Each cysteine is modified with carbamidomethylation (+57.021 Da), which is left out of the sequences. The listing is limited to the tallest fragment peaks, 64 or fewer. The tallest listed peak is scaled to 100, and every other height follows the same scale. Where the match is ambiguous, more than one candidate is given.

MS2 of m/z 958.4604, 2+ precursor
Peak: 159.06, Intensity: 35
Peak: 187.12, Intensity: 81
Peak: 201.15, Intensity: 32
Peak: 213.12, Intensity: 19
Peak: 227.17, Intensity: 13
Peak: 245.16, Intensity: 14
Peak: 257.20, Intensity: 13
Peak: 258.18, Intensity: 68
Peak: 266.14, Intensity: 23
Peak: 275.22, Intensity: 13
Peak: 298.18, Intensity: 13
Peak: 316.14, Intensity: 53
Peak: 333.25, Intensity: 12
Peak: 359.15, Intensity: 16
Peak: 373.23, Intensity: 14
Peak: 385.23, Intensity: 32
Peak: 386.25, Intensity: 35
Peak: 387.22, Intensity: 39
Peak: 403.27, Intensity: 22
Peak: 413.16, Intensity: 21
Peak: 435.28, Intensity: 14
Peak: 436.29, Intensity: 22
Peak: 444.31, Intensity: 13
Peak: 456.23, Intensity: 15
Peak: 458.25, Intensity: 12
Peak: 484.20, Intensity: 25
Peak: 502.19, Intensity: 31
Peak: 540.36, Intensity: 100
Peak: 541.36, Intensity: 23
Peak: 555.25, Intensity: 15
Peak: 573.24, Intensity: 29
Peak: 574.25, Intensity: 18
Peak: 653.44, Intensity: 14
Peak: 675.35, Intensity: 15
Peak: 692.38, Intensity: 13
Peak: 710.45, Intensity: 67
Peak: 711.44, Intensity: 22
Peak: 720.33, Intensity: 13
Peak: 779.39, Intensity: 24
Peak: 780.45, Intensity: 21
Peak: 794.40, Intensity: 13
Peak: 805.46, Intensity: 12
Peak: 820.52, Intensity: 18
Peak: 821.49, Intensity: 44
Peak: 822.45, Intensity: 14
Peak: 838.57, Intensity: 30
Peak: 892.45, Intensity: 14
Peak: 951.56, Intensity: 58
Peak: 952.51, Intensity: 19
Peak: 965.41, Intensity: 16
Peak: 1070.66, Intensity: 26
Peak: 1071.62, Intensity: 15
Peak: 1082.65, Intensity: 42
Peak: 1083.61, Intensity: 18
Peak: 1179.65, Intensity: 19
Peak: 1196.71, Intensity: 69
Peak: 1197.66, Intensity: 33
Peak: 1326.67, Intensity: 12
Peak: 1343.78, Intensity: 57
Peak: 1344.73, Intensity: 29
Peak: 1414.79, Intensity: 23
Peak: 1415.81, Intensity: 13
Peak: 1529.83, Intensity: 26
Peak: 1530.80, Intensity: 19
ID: DAAEDAFNMLQGIHQQK [firm]
Elemental formula: C81H126N24O28S; Monoisotopic mass: 1914.8894 Da; Precursor mass error: +8.8 ppm; Matched intensity: 72%; Cleavages seen: 14 of 16; Protein: Prokaryotic-type class I peptide chain release factors domain-containing protein (Tb10.70.7440, Q38CG3); Position in protein: 345-361; Species: Trypanosoma brucei; Observed mass: 1914.906 Da
Assignments: 159.06 a2; 187.12 b2; 257.20 y2-H2O; 258.18 b3; 275.22 y2; 359.15 a4; 385.23 y3-H2O; 386.25 y3-NH3; 387.22 b4; 403.27 y3; 484.20 b5-H2O; 502.19 b5; 540.36 y4; 541.36 y4 isotope; 555.25 b6-H2O; 573.24 b6; 653.44 y5; 692.38 a7; 710.45 y6; 711.44 y6 isotope; 720.33 b7; 820.52 y7-H2O; 821.49 b15++ or y7-NH3; 838.57 y7; 951.56 y8; 952.51 y8 isotope; 965.41 b9; 1082.65 y9; 1083.61 y9 isotope; 1179.65 y10-NH3; 1196.71 y10; 1197.66 y10 isotope; 1343.78 y11; 1344.73 y11 isotope; 1414.79 y12; 1415.81 y12 isotope; 1529.83 y13; 1530.80 y13 isotope

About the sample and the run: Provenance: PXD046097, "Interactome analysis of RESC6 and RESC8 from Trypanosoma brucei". The sample comes from Trypanosoma brucei. Conditions of this sample: strain: procyclic form 29-13; material: mitochondrial extract; extract: streptavidin pulldown of biotinylated proteins; genotype: RESC8-TurboID, RESC14 RNAi. The enzyme used for digestion was trypsin. Acquired on Orbitrap Fusion Lumos with HCD. Fragment tolerance: 0.5 m/z.